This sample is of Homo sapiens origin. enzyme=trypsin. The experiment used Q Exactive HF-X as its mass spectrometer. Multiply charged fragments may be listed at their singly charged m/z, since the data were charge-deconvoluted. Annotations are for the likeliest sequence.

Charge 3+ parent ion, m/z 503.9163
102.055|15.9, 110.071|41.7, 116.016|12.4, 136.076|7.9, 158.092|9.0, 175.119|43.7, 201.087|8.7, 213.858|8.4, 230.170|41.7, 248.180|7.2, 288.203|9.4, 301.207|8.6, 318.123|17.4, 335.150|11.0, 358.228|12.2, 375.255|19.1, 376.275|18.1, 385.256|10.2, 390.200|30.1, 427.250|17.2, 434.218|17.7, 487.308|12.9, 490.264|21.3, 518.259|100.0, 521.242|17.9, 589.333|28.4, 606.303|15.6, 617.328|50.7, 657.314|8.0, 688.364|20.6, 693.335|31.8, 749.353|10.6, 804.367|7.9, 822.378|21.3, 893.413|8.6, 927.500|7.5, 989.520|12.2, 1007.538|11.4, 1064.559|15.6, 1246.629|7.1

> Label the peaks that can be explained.
y1 +R	175.119
y2 +C(+57.02)	335.150
y3 +V	434.218
y5 +TA	606.303
y6 +S	693.335
y7 +E	822.378
y8 +A	893.413
b1 +(+229.16)-A	301.207
b2 +G	358.228
b3 +C(+57.02)	518.259
b4 +V	617.328
b5 +A	688.364
y1-NH3	158.092
y2-NH3	318.123
y7-H2O	804.367
a3	490.264
a4	589.333
int. AE	201.087
immonium E	102.055
cleaved tag	230.170

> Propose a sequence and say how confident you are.
(+229.16)-AGC(+57.02)VAESTAVC(+57.02)R (prob. 99%)